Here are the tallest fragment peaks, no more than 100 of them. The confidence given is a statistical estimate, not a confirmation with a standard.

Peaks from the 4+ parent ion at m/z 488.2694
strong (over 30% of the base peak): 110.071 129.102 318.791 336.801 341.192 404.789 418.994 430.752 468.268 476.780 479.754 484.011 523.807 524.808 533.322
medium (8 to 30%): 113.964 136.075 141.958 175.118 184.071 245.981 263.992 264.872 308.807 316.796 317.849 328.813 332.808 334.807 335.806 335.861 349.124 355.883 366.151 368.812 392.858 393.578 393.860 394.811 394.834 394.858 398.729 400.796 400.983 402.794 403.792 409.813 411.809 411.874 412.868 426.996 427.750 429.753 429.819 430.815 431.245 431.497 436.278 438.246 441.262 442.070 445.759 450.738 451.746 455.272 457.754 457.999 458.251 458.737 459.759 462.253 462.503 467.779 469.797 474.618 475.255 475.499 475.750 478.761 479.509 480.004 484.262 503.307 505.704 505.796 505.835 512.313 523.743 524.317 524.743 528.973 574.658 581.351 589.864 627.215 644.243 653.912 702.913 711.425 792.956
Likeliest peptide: NNHYDKILAHSRIRGR
Est. probability: 99%
Other candidates: none in contention
Formula: C83H136N32O23
Intensity explained: 35%
Backbone bonds with an ion: 10 of 15
Taxon: Homo sapiens
Order not fixed by the main ion series: H10-G15
Fragment matches: 110.071 = imm(H) | 136.075 = imm(Y) | 175.118 = y1 | 349.124 = b3-NH3 | 355.883 = y9^3 | 366.151 = b3 | 393.578 = y10^3 | 431.245 = y14^4 | 431.497 = y14^4 isotope | 436.278 = y11^3 | 441.262 = y7^2 | 459.759 = y15^4 | 467.779 = y8-H2O^2 | 468.268 = y8-NH3^2 | 474.618 = y12^3 | 476.780 = y8^2 | 484.011 = parent-NH3^4 | 484.262 = parent-NH3^4 isotope | 524.317 = y9-H2O^2 | 524.808 = y9-NH3^2 | 528.973 = y13^3 | 533.322 = y9^2 | 574.658 = y14^3 | 581.351 = y10-NH3^2 | 589.864 = y10^2 | 627.215 = b5-NH3 | 644.243 = b5 | 653.912 = y11^2 | 702.913 = y12-NH3^2 | 711.425 = y12^2 | 792.956 = y13^2

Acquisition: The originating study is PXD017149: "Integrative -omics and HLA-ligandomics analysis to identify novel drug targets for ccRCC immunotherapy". Organism: Homo sapiens. The sample: material: tumor tissue; clinical group: clear cell renal cell carcinoma; extract: HLA class II peptides (Tü39 and L243 immunoprecipitation). The peptides were not produced by a protease digestion step. Acquisition details: instrument LTQ Orbitrap, fragmentation HCD.